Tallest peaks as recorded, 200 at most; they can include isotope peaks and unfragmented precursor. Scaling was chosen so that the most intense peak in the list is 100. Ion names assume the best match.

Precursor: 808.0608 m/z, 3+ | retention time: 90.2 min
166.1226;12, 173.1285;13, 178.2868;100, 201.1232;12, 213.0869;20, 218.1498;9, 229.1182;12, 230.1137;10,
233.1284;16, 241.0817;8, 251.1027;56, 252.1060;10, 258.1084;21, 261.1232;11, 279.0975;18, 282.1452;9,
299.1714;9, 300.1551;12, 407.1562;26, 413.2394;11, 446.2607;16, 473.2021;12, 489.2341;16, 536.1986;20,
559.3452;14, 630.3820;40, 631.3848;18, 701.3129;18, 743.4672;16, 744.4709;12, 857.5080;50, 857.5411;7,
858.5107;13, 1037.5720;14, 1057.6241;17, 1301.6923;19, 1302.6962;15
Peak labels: y2+ +AK at 218.1498, y3++ +L at 166.1226, y4+ +D at 446.2607, y5+ +L at 559.3452, y6+ +A at 630.3820, y7+ +I at 743.4672, y8+ +N at 857.5080, y10+ +TV at 1057.6241, y12+ +DE at 1301.6923, b2+ +DY at 279.0975, b3+ +Q at 407.1562, b4+ +E at 536.1986, y2-NH3+ at 201.1232, a2+ at 251.1027, internal PD at 213.0869, internal LD at 229.1182, internal QE-CO at 230.1137, internal PY-CO at 233.1284, internal QE at 258.1084, internal PY at 261.1232, internal NIA at 299.1714, internal ALD at 300.1551, internal IALD at 413.2394, internal PDPY at 473.2021, internal DPYL at 489.2341, internal PDPYLD at 701.3129, a2+ M+1 at 252.1060, y6+ M+1 at 631.3848, y7+ M+1 at 744.4709, y8+ M+1 at 858.5107, y12+ M+1 at 1302.6962
Assignment: DYQEPDPYLDETVNIALDLAK (high)
Chemical formula: C108H164N24O39
Precursor mass error: +0.8 ppm
Backbone bonds with an ion: 12 of 20
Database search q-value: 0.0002
Protein match: Tail-specific protease (prc, P23865)

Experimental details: Origin (species): Escherichia coli. The study develops and validates false-discovery-rate estimation for protein-protein interactions identified by crosslinking mass spectrometry in E. coli. In this dataset, complexes affinity-purified from E. coli K12 strains with endogenously SPA-tagged RpoB, NusG or YacL were crosslinked with the photoactivatable crosslinker sulfo-SDA. Crosslinked peptides were separated by size exclusion and acquired per fraction in duplicate injections to map the binding site of YacL on RNA polymerase. Experimental condition: run type: fraction series; strain: K12; material: affinity pull-down eluate from cell lysate; genotype: SPA-tagged nusG; treatment: anti-FLAG pull-down, bait NusG; extract: sulfo-SDA crosslinked tryptic peptides, peptide size exclusion fraction; fraction: SEC fraction 08. Protease: trypsin. Source instrument: Orbitrap Fusion Lumos.